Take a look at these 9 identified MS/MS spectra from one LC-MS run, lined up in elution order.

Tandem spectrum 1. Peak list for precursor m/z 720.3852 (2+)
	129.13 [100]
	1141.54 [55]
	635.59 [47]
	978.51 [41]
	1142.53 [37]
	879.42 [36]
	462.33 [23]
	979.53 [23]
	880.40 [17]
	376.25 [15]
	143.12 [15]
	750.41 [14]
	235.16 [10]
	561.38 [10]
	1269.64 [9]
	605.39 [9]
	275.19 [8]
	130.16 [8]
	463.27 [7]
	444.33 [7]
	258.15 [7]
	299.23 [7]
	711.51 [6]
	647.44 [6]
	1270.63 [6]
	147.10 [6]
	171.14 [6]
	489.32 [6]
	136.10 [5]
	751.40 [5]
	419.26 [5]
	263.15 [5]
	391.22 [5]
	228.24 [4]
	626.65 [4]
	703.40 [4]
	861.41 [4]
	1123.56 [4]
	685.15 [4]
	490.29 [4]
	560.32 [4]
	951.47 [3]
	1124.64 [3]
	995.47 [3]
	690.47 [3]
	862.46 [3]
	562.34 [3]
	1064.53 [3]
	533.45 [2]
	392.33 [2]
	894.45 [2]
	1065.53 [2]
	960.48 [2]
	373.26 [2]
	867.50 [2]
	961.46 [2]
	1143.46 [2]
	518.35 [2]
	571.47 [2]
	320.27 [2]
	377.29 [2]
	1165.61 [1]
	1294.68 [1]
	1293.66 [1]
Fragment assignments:
147.10,y1
275.19,y2
376.25,y3
489.32,y4
560.32,y5
647.44,y6
750.41,y7
879.42,y8
978.51,y9
1141.54,y10
1269.64,y11
635.59,y11++
171.14,b2
299.23,b3
462.33,b4
561.38,b5
690.47,b6
951.47,b9
1064.53,b10
1165.61,b11
1293.66,b12
129.13,y1-H2O
258.15,y2-NH3
861.41,y8-H2O
960.48,y9-H2O
1123.56,y10-H2O
444.33,b4-H2O
143.12,a2
533.45,a5
711.51,precursor-H2O++
136.10,Imm-Y
377.29,y3 isotope
463.27,b4 isotope
562.34,b5 isotope
751.40,y7 isotope
979.53,y9 isotope
1142.53,y10 isotope
1270.63,y11 isotope
1294.68,b12 isotope
Sequence: AVKYVECSALTQK
Estimated confidence: 90%
From protein: Cell division control protein 42 homolog (CDC42, P60953) | Organism: Homo sapiens

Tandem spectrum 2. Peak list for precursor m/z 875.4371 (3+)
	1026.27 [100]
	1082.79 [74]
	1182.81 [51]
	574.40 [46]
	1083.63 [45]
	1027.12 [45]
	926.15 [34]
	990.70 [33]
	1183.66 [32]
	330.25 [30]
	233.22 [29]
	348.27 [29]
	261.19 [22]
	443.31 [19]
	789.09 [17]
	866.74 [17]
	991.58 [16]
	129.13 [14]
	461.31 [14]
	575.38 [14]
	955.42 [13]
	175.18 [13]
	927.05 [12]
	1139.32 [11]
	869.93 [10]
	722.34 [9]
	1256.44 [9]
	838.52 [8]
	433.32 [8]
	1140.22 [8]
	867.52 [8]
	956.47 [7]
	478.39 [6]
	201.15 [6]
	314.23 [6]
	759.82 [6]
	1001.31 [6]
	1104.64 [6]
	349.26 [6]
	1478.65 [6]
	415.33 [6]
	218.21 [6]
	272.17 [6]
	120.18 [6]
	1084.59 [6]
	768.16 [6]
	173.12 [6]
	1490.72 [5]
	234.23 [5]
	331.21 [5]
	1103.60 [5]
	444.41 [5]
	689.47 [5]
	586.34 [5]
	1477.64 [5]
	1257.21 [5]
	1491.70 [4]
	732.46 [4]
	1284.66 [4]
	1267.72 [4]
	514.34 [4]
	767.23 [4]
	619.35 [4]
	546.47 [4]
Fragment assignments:
175.18,y1
689.47,y6
955.42,y8
478.39,y8++
1083.63,y9
1267.72,y11
926.15,y16++
990.70,y17++
1082.79,y19++
722.34,y19+++
1139.32,y20++
1182.81,y21++
789.09,y21+++
1256.44,y22++
261.19,b2
348.27,b3
461.31,b4
330.25,b3-H2O
443.31,b4-H2O
233.22,a2
433.32,a4
574.40,y5 or b5
1026.27,y18++ or b18++
120.18,Imm-F
444.41,b4-H2O isotope
956.47,y8 isotope
1084.59,y9 isotope
Sequence: IFSIIAEGEMHEAIKHEDPCAKR
Estimated confidence: 90%
From protein: Importin-5 (IPO5, O00410) | Organism: Homo sapiens

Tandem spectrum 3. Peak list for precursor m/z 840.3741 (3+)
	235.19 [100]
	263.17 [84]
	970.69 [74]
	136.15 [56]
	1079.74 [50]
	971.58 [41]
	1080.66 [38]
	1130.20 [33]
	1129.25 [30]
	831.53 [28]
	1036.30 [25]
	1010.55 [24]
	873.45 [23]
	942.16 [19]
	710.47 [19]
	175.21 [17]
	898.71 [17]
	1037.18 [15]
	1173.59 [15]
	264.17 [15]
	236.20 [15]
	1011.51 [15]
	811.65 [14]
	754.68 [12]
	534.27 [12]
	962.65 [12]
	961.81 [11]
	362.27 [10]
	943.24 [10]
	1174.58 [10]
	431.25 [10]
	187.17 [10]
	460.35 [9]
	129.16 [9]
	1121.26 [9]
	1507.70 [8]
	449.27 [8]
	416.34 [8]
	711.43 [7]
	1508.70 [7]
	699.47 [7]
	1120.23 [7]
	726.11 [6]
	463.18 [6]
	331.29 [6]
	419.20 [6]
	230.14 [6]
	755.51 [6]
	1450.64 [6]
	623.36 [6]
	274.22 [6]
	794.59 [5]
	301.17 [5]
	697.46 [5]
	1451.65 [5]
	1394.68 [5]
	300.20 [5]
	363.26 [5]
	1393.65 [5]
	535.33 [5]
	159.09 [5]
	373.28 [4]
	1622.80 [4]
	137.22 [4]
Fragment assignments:
175.21,y1
274.22,y2
373.28,y3
187.17,y3++
460.35,y4
623.36,y5
710.47,y6
873.45,y7
1010.55,y8
1173.59,y9
1393.65,y11
697.46,y11++
1450.64,y12
726.11,y12++
1507.70,y13
754.68,y13++
811.65,y14++
898.71,y16++
942.16,y17++
970.69,y18++
1036.30,y19++
1079.74,y20++
1129.25,y21++
263.17,b2
362.27,b3
449.27,b4
1120.23,y21-H2O++
431.25,b4-H2O
235.19,a2
136.15,Imm-Y
711.43,y6 isotope
1011.51,y8 isotope
1174.58,y9 isotope
1394.68,y11 isotope
1451.65,y12 isotope
1508.70,y13 isotope
Sequence: YVVSMGSCANGGGYYHYSYSVVR
Estimated confidence: 90%
From protein: NADH dehydrogenase [ubiquinone] iron-sulfur protein 7, mitochondrial (NDUFS7, O75251) | Organism: Homo sapiens

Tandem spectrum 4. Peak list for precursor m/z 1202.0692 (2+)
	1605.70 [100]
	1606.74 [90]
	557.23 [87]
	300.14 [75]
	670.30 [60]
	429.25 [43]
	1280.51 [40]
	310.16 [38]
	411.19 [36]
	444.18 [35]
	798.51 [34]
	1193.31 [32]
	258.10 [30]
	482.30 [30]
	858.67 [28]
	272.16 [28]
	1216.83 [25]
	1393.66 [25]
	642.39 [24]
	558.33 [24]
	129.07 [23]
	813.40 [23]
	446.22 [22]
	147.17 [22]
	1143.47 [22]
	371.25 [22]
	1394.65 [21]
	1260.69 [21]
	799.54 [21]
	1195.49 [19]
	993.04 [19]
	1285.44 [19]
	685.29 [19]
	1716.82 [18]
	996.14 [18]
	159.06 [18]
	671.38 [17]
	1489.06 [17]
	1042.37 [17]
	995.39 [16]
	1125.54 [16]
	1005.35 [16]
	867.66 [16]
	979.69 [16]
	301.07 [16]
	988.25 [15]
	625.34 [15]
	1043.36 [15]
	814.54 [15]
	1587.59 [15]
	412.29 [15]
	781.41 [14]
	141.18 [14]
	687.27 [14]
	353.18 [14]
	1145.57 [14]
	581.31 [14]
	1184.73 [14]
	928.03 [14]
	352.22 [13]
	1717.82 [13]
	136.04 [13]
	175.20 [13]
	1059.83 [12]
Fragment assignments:
147.17,y1
310.16,y2
411.19,y3
482.30,y4
581.31,y5
813.40,y7
1042.37,y9
1143.47,y10
1280.51,y11
1393.66,y12
1605.70,y14
867.66,y15++
1145.57,y19++
300.14,b2
429.25,b3
557.23,b4
670.30,b5
798.51,b6
1260.69,b10
129.07,y1-H2O
1125.54,y10-H2O
1716.82,y15-NH3
781.41,b6-NH3
272.16,a2
642.39,a5
1193.31,precursor-H2O++
136.04,Imm-Y
159.06,Imm-W
558.33,b4 isotope
671.38,b5 isotope
799.54,b6 isotope
814.54,y7 isotope
1394.65,y12 isotope
1606.74,y14 isotope
1717.82,y15-NH3 isotope
Sequence: IWEQIQPDLHTNDECVATYK
Estimated confidence: 90%
From protein: Aminoacyl tRNA synthase complex-interacting multifunctional protein 1 (AIMP1, Q12904) | Organism: Homo sapiens

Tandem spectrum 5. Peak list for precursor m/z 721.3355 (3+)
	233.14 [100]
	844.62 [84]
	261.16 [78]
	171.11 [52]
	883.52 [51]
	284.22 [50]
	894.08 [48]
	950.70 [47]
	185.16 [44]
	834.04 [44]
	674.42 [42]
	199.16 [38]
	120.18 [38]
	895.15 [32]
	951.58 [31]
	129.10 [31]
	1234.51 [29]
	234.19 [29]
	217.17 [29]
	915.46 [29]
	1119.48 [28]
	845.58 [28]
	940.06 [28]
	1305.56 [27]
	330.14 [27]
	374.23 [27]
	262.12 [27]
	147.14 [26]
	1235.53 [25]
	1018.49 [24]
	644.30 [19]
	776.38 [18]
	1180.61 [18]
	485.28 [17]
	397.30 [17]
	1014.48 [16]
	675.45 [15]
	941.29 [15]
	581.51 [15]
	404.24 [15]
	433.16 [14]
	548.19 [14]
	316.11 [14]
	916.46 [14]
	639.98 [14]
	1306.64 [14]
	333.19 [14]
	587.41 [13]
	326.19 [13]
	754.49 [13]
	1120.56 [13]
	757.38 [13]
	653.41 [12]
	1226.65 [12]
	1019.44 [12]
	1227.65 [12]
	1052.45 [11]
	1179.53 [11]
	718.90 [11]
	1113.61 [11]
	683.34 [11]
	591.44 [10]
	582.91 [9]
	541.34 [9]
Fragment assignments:
147.14,y1
262.12,y2
333.19,y3
404.24,y4
541.34,y5
644.30,y6
757.38,y7
915.46,y9
1018.49,y10
1119.48,y11
1234.51,y12
1305.56,y13
653.41,y13++
718.90,y14++
776.38,y15++
834.04,y16++
883.52,y17++
940.06,y18++
171.11,b2
284.22,b3
397.30,b4
199.16,b4++
950.70,b19++
129.10,y1-H2O
316.11,y3-NH3
916.46,y9 isotope
1019.44,y10 isotope
1120.56,y11 isotope
1235.53,y12 isotope
1306.64,y13 isotope
Sequence: VAILVDDMADTCGTICHAADK
Estimated confidence: 90%

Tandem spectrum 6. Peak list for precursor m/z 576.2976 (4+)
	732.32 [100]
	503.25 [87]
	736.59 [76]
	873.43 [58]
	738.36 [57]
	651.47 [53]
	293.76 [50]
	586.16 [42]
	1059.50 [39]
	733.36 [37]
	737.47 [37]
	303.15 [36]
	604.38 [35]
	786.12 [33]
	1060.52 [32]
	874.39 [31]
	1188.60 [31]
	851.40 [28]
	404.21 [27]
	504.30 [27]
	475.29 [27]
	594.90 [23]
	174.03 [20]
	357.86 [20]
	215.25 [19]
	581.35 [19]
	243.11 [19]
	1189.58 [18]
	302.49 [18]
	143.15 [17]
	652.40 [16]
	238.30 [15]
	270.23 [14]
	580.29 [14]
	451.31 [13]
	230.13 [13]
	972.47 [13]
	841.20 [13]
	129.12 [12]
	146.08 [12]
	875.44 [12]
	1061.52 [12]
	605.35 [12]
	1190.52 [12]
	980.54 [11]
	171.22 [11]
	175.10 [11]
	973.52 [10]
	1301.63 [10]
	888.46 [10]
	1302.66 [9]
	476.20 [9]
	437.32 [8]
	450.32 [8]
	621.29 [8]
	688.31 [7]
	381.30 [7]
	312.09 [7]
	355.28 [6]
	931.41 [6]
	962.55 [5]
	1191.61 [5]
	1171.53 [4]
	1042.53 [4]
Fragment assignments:
303.15,y2
450.32,y3
581.35,y4
873.43,y6
437.32,y6++
972.47,y7
1059.50,y8
1188.60,y9
1301.63,y10
651.47,y10++
736.59,y12++
786.12,y13++
404.21,b4
503.25,b5
604.38,b6
732.32,b7
888.46,b9
1042.53,y8-NH3
1171.53,y9-NH3
841.20,y14-H2O++
475.29,a5
129.12,a1 or y1-H2O
594.90,y9++ or y15-H2O+++
504.30,b5 isotope
605.35,b6 isotope
733.36,b7 isotope
874.39,y6 isotope
1060.52,y8 isotope
1189.58,y9 isotope
1302.66,y10 isotope
Sequence: RGSCVTQVGLLESVYEMFRK
Estimated confidence: 90%
From protein: DNA-dependent protein kinase catalytic subunit (PRKDC, P78527) | Organism: Homo sapiens

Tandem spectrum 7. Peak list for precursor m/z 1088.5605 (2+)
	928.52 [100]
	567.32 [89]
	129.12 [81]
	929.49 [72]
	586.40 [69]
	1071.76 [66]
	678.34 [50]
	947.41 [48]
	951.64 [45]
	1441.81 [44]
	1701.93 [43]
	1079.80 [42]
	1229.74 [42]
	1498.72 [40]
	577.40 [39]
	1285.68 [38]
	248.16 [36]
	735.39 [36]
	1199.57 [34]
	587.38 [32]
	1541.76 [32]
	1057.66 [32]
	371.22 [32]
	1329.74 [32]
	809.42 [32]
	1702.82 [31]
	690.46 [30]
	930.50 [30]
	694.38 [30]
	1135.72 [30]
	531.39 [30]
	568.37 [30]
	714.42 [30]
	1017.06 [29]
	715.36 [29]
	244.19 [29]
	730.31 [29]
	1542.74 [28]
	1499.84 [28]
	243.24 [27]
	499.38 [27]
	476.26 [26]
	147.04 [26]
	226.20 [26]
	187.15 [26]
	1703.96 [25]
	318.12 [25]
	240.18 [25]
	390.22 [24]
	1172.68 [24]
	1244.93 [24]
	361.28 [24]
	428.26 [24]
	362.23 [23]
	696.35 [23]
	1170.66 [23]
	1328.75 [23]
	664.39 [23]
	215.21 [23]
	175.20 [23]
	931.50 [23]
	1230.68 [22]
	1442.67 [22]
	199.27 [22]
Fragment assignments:
147.04,y1
248.16,y2
361.28,y3
476.26,y4
577.40,y5
690.46,y6
1071.76,y10
1172.68,y11
1229.74,y12
1441.81,y14
1498.72,y15
428.26,b3
531.39,b4
678.34,b5
735.39,b6
947.41,b8
129.12,y1-H2O
1079.80,precursor-H2O++
1230.68,y12 isotope
1442.67,y14 isotope
1499.84,y15 isotope
Sequence: KIWCFGPDGTGPNILTDITK
Estimated confidence: 90%
From protein: Elongation factor 2 (EEF2, P13639) | Organism: Homo sapiens

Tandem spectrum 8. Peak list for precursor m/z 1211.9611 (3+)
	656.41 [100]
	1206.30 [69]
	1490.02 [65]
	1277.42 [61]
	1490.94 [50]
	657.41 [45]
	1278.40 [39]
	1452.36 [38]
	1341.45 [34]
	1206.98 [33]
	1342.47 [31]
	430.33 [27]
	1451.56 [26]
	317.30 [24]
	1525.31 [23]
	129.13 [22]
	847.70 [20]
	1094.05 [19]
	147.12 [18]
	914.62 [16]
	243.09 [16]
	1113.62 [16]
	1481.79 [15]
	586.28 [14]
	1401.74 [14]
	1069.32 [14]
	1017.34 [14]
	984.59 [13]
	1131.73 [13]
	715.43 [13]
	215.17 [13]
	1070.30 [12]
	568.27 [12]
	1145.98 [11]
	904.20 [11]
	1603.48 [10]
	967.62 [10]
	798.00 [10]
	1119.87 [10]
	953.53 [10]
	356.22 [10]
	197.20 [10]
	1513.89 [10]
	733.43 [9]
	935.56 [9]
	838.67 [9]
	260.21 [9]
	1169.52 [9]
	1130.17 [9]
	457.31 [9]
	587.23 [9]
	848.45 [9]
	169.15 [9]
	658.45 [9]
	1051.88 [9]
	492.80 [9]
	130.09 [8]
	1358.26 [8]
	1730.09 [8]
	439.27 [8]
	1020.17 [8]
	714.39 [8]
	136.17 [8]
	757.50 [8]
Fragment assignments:
147.12,y1
260.21,y2
317.30,y3
430.33,y4
656.41,y6
984.59,y9
492.80,y9++
1113.62,y10
1513.89,y14
757.50,y14++
914.62,y18++
1069.32,y21++
1277.42,y25++
1341.45,y26++
1451.56,y28++
243.09,b2
356.22,b3
457.31,b4
586.28,b5
733.43,b6
798.00,b14++
847.70,b15++
904.20,b16++
1490.02,b28++
129.13,y1-H2O
439.27,b4-H2O
568.27,b5-H2O
715.43,b6-H2O
215.17,a2
953.53,b8 or b17++
1206.30,precursor-H2O+++
136.17,Imm-Y
657.41,y6 isotope
Sequence: ELLTEFGYKGEETPVIVGSALCALEGRDPELGLK
Estimated confidence: 90%
From protein: Elongation factor Tu, mitochondrial (TUFM, P49411) | Organism: Homo sapiens

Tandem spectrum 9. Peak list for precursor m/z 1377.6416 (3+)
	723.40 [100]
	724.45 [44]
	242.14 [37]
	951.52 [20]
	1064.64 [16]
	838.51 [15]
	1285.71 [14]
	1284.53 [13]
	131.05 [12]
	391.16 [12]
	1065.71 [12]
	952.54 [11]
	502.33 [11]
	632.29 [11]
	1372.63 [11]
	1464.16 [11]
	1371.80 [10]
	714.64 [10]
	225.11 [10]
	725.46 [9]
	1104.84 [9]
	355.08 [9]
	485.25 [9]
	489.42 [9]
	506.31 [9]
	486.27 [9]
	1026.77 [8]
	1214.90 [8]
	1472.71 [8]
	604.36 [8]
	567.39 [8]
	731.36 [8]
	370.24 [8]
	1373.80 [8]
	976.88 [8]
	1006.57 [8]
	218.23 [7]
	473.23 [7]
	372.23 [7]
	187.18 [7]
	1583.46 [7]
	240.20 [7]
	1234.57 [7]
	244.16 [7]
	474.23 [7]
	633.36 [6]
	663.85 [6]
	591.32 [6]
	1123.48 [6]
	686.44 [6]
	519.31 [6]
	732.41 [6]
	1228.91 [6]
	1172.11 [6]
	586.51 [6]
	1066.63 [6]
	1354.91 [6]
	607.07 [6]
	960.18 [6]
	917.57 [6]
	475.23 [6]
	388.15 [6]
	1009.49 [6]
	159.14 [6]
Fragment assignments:
218.23,y2
388.15,y4
489.42,y5
723.40,y7
838.51,y8
951.52,y9
1064.64,y10
1284.53,y12
686.44,y13++
1472.71,y14
1026.77,y19++
242.14,b2
485.25,b4
632.29,b5
731.36,b6
917.57,b8
225.11,b2-NH3
1104.84,y31-H2O+++ or y31-NH3+++
159.14,Imm-W
724.45,y7 isotope
952.54,y9 isotope
1065.71,y10 isotope
Sequence: LQQDFVADWCSEGECLAAINSTYNTSGYILDPHTAVAK
Estimated confidence: 90%
From protein: Threonine synthase-like 1 (THNSL1, Q8IYQ7) | Organism: Homo sapiens

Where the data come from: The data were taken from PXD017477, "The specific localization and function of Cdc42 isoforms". The biological material was derived from Homo sapiens. Peptides were generated by digestion with trypsin. Data were collected with HCD fragmentation on Orbitrap Fusion. Fragments were measured at unit resolution, so match them within 0.5 m/z.